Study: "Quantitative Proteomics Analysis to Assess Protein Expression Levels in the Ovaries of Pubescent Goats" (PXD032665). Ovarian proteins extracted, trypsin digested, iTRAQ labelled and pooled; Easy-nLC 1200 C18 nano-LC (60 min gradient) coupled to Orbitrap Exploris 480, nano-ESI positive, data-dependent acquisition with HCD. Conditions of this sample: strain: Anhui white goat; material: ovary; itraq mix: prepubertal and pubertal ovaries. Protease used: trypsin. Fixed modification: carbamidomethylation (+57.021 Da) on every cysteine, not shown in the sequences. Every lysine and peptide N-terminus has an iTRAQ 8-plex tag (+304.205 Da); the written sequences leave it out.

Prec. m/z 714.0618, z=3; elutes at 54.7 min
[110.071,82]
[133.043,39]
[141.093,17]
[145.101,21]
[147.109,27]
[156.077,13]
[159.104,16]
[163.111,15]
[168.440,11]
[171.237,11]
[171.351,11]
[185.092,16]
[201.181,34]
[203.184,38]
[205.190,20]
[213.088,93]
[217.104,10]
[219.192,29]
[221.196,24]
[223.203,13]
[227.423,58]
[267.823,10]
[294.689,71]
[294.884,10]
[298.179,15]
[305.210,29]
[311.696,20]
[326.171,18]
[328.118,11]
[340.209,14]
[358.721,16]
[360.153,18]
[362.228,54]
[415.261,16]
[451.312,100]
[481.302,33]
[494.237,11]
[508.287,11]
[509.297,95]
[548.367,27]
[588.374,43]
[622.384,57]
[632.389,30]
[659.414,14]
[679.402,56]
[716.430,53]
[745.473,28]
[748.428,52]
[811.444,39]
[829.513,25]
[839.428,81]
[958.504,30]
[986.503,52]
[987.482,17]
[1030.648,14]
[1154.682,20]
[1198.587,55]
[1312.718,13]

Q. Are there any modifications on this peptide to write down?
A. No modification to report.

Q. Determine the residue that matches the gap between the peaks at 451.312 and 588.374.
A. Gap of 137.062 observed, consistent with residue mass 137.059 for histidine (H).

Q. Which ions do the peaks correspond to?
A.
mz,ion
110.071,immonium H
133.043,immonium C(cam)
185.092,internal-PD-CO
213.088,internal-PD
294.689,y2++
305.210,tag ion
326.171,internal-PDI
358.721,y4++
360.153,internal-FPD
362.228,b1
415.261,y5++
451.312,y1
481.302,a2
509.297,b2
588.374,y2
622.384,b3
659.414,y3
679.402,b4
716.430,y4
829.513,y5
839.428,b5
958.504,a6
986.503,b6
1154.682,y8
1198.587,b8

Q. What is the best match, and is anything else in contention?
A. GFLGCFPDILGAHK
Chance of being right: 0.99
Next best: -

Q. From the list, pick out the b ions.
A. b1, b2, b3, b4, b5, b6 and b8.

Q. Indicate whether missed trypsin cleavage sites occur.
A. Missed sites: 0.

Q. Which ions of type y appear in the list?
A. y1, y2, y3, y4, y5 and y8.